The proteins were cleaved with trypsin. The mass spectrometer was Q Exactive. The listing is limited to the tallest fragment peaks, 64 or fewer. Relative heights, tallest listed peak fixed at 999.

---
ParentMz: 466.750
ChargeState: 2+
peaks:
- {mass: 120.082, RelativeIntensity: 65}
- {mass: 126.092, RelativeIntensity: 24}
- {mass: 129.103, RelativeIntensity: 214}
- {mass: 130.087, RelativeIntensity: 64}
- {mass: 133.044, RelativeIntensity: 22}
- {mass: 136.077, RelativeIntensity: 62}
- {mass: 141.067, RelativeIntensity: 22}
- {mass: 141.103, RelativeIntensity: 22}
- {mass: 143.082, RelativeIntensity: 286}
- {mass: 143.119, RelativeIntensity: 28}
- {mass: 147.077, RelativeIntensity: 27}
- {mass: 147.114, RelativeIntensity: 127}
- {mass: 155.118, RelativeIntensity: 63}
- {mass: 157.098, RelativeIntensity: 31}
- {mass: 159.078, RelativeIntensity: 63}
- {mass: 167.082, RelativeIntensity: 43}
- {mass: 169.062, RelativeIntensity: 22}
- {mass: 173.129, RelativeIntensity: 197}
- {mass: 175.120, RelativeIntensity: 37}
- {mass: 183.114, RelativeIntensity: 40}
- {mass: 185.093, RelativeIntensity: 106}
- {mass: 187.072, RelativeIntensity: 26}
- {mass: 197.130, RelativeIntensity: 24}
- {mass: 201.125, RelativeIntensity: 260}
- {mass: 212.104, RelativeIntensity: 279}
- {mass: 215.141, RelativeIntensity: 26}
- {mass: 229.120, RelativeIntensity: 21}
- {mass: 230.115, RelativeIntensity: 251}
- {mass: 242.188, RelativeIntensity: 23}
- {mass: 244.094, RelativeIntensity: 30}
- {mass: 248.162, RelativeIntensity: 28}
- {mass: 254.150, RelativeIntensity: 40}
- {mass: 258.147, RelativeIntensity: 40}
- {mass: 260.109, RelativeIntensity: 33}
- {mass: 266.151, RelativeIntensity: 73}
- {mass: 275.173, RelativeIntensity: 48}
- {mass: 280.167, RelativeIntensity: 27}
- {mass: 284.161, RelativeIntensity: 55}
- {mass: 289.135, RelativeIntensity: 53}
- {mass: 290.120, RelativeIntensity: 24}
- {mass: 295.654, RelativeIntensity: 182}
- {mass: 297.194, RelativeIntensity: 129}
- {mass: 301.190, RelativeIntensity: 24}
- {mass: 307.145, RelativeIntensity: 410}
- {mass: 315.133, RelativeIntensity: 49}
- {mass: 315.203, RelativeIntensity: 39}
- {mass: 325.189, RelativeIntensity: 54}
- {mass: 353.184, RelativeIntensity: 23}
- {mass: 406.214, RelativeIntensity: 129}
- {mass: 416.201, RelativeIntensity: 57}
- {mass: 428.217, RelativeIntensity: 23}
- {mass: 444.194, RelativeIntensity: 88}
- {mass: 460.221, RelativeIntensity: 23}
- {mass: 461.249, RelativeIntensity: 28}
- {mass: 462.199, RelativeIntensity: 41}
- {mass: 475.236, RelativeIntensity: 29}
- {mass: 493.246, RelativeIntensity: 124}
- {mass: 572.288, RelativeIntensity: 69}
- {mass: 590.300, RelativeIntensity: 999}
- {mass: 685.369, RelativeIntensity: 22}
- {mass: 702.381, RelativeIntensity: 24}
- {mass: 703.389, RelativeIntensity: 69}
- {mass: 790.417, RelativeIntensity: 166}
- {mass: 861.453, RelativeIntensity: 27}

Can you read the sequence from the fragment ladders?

Converting the precursor at m/z 466.750 (2+) to neutral mass gives 931.485 Da.

The y-ion series, read from the C-terminus, with a start of 19.018 (water plus a proton):
y1 147.114: +128.096 = K
y2 307.145: +160.031 = C(+57.02)
y3 406.214: +99.069 = V
y4 493.246: +87.032 = S
y5 590.300: +97.054 = P
y6 703.389: +113.089 = L/I
y7 790.417: +87.028 = S
y8 861.453: +71.036 = A
From the final y ion to the whole peptide (MH+): 71.04 = A

We read the b series from the N-terminus, starting from a proton (1.007):
b2 143.082: +142.075 = a gap consistent with A + A
b3 230.115: +87.033 = S

The matching sequence is AASLPSVC[+57.0215]K, which has a calculated mass of 931.480 Da. The masses do not tell L from I, so that choice is not read from the ladders.

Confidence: confident, 99%
Fragment ions: 129.103 [y1-H2O] | 130.087 [y1-NH3] | 133.044 [imm. C(cam)] | 141.067 [internal AS-H2O] | 143.082 [b2] | 147.114 [y1] | 157.098 [internal PS-CO] | 159.078 [internal AS] | 167.082 [internal PS-H2O] | 173.129 [internal SL-CO] | 183.114 [internal SL-H2O] | 185.093 [internal PS] | 201.125 [internal SL] | 212.104 [b3-H2O] | 230.115 [b3] | 260.109 [internal VC[+57.0215]] | 266.151 [internal PSV-H2O] | 284.161 [internal PSV] | 289.135 [y2-H2O] | 290.120 [y2-NH3] | 295.654 [y5^2] | 307.145 [y2] | 325.189 [b4-H2O] | 406.214 [y3] | 444.194 [internal PSVC[+57.0215]] | 475.236 [y4-H2O] | 493.246 [y4] | 572.288 [y5-H2O] | 590.300 [y5] | 685.369 [y6-H2O] | 703.389 [y6] | 790.417 [y7] | 861.453 [y8]